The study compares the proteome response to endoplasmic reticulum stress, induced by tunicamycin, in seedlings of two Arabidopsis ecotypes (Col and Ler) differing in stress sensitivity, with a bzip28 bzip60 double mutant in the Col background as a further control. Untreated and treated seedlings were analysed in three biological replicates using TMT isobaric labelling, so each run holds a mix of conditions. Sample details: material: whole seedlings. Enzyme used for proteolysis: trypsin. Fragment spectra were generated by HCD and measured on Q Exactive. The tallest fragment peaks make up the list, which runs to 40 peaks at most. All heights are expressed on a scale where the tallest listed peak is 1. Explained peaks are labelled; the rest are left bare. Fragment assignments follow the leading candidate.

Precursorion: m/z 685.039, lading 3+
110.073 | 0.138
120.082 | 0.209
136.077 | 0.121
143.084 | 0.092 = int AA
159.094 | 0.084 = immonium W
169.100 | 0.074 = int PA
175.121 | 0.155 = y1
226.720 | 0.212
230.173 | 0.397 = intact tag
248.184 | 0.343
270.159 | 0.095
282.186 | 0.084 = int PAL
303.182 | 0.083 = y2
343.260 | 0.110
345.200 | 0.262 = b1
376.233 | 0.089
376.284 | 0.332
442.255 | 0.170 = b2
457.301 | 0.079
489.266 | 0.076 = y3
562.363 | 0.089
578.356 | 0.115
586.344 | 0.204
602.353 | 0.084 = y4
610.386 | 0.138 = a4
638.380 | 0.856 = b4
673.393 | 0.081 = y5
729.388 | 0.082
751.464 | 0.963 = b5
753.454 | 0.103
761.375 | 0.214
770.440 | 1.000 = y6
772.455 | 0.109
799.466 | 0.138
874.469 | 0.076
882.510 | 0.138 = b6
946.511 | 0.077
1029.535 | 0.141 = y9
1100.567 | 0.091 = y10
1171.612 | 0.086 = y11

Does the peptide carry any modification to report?
Yes, the peptide is modified: a TMT 6/10/11-plex tag on the N-terminus.

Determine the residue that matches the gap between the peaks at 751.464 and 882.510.
The two peaks differ by 131.046; this matches methionine (M), residue mass 131.040.

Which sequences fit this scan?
{"[TMT6plex]-DPPVLMAAGSDPALWQR": "confident"}

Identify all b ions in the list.
b1, b2, b4, b5 and b6.

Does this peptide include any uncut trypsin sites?
No site was missed.

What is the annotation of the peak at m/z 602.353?
The ion y4 gives the peak at m/z 602.353; it corresponds to the last 4 residues (LWQR), charge 1+.